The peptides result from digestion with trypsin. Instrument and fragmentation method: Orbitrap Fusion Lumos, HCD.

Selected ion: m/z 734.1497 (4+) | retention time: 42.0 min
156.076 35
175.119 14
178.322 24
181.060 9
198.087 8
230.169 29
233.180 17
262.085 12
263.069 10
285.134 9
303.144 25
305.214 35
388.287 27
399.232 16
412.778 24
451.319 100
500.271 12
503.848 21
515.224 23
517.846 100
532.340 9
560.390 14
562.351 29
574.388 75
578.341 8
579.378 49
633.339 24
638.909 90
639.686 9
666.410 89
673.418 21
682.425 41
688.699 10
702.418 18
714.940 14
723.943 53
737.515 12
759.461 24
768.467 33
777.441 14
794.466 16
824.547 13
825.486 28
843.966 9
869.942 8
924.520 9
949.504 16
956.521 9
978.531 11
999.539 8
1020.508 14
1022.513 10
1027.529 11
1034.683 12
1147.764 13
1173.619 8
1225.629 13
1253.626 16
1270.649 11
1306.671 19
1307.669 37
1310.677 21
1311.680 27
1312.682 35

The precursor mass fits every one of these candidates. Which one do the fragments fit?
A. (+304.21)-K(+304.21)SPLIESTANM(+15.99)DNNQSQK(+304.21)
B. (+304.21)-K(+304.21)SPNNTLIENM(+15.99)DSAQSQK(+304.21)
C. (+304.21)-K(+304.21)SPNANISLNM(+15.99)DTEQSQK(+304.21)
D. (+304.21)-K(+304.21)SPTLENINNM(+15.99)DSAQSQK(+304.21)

A
Number of matched b and y ions: 16 for A, 8 for B, 7 for C and 7 for D.

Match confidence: very high
Marked peaks: 262.085 int(NM(+15.99)) | 263.069 int(M(+15.99)D) | 305.214 whole tag | 412.778 b2++ | 451.319 y1+ | 517.846 b4++ | 562.351 y2-NH3+ | 574.388 b5++ | 579.378 y2+ | 638.909 b6++ | 666.410 y3+ | 673.418 b7-H2O++ | 682.425 b7++ | 723.943 b8-H2O++ | 737.515 b1+ | 759.461 b9-H2O++ | 768.467 b9++ | 777.441 y4-NH3+ | 794.466 y4+ | 824.547 b2+ | 825.486 b10++ | 956.521 b12++ | 978.531 prec+++ | 1034.683 b4+ | 1147.764 b5+